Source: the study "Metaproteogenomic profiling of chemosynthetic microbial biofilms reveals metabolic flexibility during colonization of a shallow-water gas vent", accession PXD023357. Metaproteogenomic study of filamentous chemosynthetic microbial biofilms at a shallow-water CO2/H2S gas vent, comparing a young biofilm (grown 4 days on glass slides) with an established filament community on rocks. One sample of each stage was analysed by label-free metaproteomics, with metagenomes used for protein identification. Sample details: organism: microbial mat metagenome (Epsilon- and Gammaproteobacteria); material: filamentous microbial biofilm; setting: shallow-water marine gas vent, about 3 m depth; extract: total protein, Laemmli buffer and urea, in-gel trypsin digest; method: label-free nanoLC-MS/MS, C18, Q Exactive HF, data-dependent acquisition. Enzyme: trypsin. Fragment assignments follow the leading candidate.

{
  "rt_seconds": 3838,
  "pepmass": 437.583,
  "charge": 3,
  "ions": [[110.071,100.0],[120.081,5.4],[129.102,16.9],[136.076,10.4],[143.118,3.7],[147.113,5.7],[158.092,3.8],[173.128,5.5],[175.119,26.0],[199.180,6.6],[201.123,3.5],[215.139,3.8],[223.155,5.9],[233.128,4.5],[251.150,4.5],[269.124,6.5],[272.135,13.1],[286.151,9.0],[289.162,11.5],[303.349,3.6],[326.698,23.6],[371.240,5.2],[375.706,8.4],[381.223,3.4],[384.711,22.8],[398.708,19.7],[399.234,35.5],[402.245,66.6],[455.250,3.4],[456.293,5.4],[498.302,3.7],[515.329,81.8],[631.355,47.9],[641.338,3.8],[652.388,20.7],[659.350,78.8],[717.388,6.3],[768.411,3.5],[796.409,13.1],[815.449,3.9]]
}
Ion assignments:
y(1): 175.119
y(2): 289.162
y(3): 402.245
y(4): 515.329
y(5): 652.388
y(5)^2: 326.698
y(6): 815.449
b(2): 286.151
b(3): 399.234
b(5): 659.350
b(6): 796.409
b(6)^2: 398.708
b(7)^2: 455.250
y(1)-NH3: 158.092
y(2)-NH3: 272.135
y(4)-NH3: 498.302
b(2)-NH3: 269.124
b(3)-H2O: 381.223
b(5)-H2O: 641.338
a(3): 371.240
a(5): 631.355
a(6): 768.411
internal-HI-CO: 223.155
internal-HI: 251.150
immonium H: 110.071
immonium Y: 136.076
Proposed peptide: ERLPYHIINR
ID confidence: 99%
Calculated monoisotopic mass: 1309.7255 Da; Share of listed intensity explained: 86%; Cleavages seen: 8 of 9; Neutral mass: 1309.727 Da; Order not shown by the fragments: E1-R2